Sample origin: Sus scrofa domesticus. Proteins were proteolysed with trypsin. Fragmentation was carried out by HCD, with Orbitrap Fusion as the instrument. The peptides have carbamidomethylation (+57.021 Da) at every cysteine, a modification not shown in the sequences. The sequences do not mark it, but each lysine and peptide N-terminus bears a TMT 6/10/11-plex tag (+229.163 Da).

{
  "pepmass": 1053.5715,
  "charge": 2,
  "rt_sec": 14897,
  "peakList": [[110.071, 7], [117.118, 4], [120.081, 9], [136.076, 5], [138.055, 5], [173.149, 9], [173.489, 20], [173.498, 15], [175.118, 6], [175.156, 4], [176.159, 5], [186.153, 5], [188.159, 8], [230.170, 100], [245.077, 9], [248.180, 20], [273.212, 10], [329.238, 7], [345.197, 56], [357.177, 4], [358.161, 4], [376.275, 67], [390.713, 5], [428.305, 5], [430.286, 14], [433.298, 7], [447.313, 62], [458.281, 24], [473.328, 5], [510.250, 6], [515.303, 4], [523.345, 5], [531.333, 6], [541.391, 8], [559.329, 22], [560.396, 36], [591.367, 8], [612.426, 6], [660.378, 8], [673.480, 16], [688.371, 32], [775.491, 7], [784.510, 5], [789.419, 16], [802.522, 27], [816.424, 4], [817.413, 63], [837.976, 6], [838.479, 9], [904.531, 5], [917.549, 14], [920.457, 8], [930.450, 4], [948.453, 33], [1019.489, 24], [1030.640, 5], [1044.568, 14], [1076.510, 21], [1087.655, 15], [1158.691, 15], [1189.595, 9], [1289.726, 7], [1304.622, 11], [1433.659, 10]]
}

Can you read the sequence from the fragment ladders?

The precursor appears at m/z 1053.5715 with charge 2+; its neutral mass is 2105.128 Da.

y series (read from the C-terminus; start 19.018, water plus a proton):
y1 376.275: +357.257 = K(+229.16)
y2 447.313: +71.038 = A
y3 560.396: +113.083 = L/I
y4 673.480: +113.084 = L/I
y5 802.522: +129.042 = E
y6 917.549: +115.027 = D
y7 1030.640: +113.091 = L/I
y8 1087.655: +57.015 = G
y9 1158.691: +71.036 = A
y10 1289.726: +131.035 = M
From the final y ion to the full peptide (MH+): 816.41 = an open gap

From the N-terminus, the b series, with one proton (1.007) as its origin:
b1 345.197: +344.190 = perhaps D, after taking off the terminal +229.16
b2 458.281: +113.084 = L/I
b3 559.329: +101.048 = T
b4 688.371: +129.042 = E
b5 817.413: +129.042 = E
b6 948.453: +131.040 = M
b7 1019.489: +71.036 = A
b8 1076.510: +57.021 = G
b9 1189.595: +113.085 = L/I
b10 1304.622: +115.027 = D
b11 1433.659: +129.037 = E

These singly charged ions give only part of the sequence: [344.190]LTEEMAGLDELLAK. L stands for leucine or isoleucine, which have the same mass.

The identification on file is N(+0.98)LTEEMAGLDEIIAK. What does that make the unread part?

Gap 344.190 -> (+229.16)-N(+0.98) (344.190)
The peptide's calculated mass is 2105.133 Da.

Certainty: very strong, 99%
Annotated peaks:
376.275 y1
447.313 y2
560.396 y3
673.480 y4
802.522 y5
917.549 y6
1030.640 y7
1087.655 y8
1158.691 y9
1289.726 y10
345.197 b1
458.281 b2
559.329 b3
688.371 b4
817.413 b5
948.453 b6
1019.489 b7
1076.510 b8
1189.595 b9
1304.622 b10
1433.659 b11
784.510 y5-H2O
816.424 y13-NH3 2+
930.450 b6-H2O
430.286 a2
531.333 a3
660.378 a4
789.419 a5
920.457 a6
1044.568 p-H2O 2+
245.077 internal-DE
357.177 internal-AGLD
358.161 internal-LDE
230.170 intact tag